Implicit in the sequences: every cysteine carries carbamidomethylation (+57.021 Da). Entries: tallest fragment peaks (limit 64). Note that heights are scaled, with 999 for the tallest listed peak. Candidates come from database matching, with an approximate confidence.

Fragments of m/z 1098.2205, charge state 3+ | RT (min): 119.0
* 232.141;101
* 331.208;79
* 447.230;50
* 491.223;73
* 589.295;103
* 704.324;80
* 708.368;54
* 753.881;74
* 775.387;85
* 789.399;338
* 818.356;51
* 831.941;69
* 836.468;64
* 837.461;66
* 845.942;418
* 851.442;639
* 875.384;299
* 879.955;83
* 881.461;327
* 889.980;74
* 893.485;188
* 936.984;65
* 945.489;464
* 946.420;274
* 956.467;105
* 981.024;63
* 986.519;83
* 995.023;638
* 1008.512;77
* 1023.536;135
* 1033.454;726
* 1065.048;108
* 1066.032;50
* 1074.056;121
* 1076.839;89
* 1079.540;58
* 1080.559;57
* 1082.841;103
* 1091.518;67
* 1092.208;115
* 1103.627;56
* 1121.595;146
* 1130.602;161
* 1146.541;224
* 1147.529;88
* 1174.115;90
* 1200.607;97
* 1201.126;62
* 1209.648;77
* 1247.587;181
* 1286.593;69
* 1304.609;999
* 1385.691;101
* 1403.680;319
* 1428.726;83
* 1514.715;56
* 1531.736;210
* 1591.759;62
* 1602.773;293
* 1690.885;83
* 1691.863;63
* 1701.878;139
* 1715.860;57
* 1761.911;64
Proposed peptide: GKIEEHAKPISDSNAIAQVGTISAGNDEEVGR, almost certain, 99%
Theoretical neutral mass: 3291.6331 Da
Precursor error: +2.0 ppm
Residues the ladder does not order: G1-K8, P9-I10, S11-N14, G25-N26, G31-R32
Matched peaks: y_2 at 232.141; y_3 at 331.208; y_5 at 589.295; y_6 at 704.324; y_8 at 875.384; y_9 at 946.420; y_10 at 1033.454; y_11 at 1146.541; y_12 at 1247.587; y_13 at 1304.609; y_14 at 1403.680; y_15 at 1531.736; y_16 at 1602.773; y_17 at 1715.860; b_8 at 893.485; b_10 at 1103.627; b_14^2 at 753.881; b_15^2 at 789.399; b_16 at 1690.885; b_16^2 at 845.942; b_17 at 1761.911; b_17^2 at 881.461; b_18^2 at 945.489; b_19^2 at 995.023; b_20^2 at 1023.536; b_21^2 at 1074.056; b_22^2 at 1130.602; b_23^2 at 1174.115; y_13-H2O at 1286.593; y_15-NH3 at 1514.715; b_18-NH3^2 at 936.984; b_19-NH3^2 at 986.519; b_21-H2O^2 at 1065.048; b_22-H2O^2 at 1121.595; b_24-NH3^2 at 1201.126; p-H2O^3 at 1092.208

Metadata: The protease here was trypsin. Instrument and fragmentation method: Q Exactive, HCD.